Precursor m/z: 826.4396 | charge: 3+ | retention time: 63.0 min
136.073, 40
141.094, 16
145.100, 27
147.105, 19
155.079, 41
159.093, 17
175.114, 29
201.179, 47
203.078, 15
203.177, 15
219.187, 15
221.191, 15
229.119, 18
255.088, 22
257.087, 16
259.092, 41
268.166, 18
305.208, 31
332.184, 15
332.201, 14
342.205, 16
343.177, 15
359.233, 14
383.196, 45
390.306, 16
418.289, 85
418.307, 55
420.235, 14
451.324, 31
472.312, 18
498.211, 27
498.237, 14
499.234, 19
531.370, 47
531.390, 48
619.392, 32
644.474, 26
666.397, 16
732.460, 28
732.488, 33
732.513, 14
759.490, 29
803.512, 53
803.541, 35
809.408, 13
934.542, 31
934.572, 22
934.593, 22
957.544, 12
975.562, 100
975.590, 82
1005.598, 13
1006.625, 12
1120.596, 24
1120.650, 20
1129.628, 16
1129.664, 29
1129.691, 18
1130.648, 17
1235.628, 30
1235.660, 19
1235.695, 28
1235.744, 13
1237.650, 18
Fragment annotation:
m/z 359.23: y(3)
m/z 619.39: y(5)
m/z 732.49: y(6)
m/z 803.51: y(7)
m/z 934.54: y(8)
m/z 1005.60: y(9)
m/z 1120.60: y(10)
m/z 1235.66: y(11)
m/z 809.41: y(15) 2+
m/z 418.29: b(1)
m/z 531.39: b(2)
m/z 644.47: b(3)
m/z 759.49: b(4)
m/z 975.56: b(6)
m/z 1129.63: b(8)
m/z 957.54: b(6)-H2O
m/z 390.31: a(1)
m/z 268.17: PGI internal
Proposed peptide: [+304.2054]-IIIDTDPGIDDAMAIFLALR
Match probability: 0.99
Not ruled out: nothing close
Mods: an iTRAQ 8-plex tag on the N-terminus
Elemental formula: C105[13C]7H185N26[15N]O33S
Theoretical neutral mass: 2476.3554 Da
Precursor error: -23.6 ppm
Explained intensity: 33%
Bond coverage: 15 of 19
Observed mass: 2476.297 Da
Order taken from the database: P7-G8, F16-L17, A18-R20

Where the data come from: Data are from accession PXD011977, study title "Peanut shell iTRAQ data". organism=Arachis hypogaea. The sample: run type: fraction series; material: shell; extract: high-pH reversed-phase peptide fraction; itraq channels: mixed treatment conditions. The protease here was trypsin. Instrument of acquisition: TripleTOF 5600.